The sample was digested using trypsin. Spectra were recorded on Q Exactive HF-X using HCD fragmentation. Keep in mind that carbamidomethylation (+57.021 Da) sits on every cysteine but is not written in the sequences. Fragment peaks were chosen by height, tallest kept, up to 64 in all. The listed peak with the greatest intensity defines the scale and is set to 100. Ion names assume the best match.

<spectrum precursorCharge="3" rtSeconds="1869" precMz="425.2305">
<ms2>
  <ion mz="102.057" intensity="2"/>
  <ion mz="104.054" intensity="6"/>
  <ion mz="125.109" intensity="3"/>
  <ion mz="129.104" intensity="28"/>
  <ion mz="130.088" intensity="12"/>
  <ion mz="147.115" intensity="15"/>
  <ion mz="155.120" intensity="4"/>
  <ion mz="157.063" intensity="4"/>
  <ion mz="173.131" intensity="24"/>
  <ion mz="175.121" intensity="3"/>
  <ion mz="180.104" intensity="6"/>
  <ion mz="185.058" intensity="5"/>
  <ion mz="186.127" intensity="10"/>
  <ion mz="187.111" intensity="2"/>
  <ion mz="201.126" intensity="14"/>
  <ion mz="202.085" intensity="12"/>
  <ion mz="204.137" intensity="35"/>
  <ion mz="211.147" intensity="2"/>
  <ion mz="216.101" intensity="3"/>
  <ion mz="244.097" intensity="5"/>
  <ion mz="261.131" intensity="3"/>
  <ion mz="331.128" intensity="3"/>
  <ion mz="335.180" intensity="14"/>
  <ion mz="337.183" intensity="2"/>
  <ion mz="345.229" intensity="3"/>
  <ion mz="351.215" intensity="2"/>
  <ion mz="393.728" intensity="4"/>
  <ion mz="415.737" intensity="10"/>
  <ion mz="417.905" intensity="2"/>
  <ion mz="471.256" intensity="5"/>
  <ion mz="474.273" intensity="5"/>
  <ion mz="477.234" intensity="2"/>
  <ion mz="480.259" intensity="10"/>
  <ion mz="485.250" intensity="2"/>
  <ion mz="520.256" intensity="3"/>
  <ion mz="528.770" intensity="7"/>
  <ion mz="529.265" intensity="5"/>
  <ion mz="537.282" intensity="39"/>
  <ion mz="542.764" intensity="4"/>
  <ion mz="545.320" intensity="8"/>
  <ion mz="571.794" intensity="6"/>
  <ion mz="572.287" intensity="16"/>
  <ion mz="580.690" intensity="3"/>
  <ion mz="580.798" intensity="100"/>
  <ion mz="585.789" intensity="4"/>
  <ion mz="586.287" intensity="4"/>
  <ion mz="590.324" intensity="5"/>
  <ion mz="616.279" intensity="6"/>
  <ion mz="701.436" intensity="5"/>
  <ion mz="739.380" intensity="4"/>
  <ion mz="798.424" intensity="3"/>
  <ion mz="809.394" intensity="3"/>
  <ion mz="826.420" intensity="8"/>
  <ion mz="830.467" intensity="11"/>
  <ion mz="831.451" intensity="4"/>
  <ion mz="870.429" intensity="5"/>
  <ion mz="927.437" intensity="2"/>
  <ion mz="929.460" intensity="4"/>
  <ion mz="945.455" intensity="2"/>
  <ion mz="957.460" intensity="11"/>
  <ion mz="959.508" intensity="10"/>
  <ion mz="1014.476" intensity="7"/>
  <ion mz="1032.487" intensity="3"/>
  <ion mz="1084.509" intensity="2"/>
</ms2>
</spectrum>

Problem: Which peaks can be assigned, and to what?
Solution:
- y1, 147.115
- y2, 204.137
- y3, 335.180
- y5, 545.320
- y6++, 351.215
- y7, 830.467
- y7++, 415.737
- y8, 959.508
- y8++, 480.259
- y9++, 537.282
- y10++, 580.798
- b2, 201.126
- b7, 826.420
- y1-H2O, 129.104
- y1-NH3, 130.088
- y2-H2O, 186.127
- y2-NH3, 187.111
- y8-H2O++, 471.256
- y9-NH3++, 528.770
- y10-H2O++, 571.794
- y10-NH3++, 572.287
- b7-NH3, 809.394
- a2, 173.131
- a7, 798.424
- internal-SN, 202.085
- internal-PL, 211.147
- internal-NE-CO, 216.101
- internal-NE, 244.097
- internal-SNE, 331.128
- immonium E, 102.057
- immonium M, 104.054

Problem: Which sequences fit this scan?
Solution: LSNEERPLMGK (firm, 99%)

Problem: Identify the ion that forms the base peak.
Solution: That peak, m/z 580.798, is y10++: the last 10 residues (SNEERPLMGK), charge 2+.

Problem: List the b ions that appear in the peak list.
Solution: b2 and b7.

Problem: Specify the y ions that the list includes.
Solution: y1, y2, y3, y5, y6, y7, y8, y9 and y10.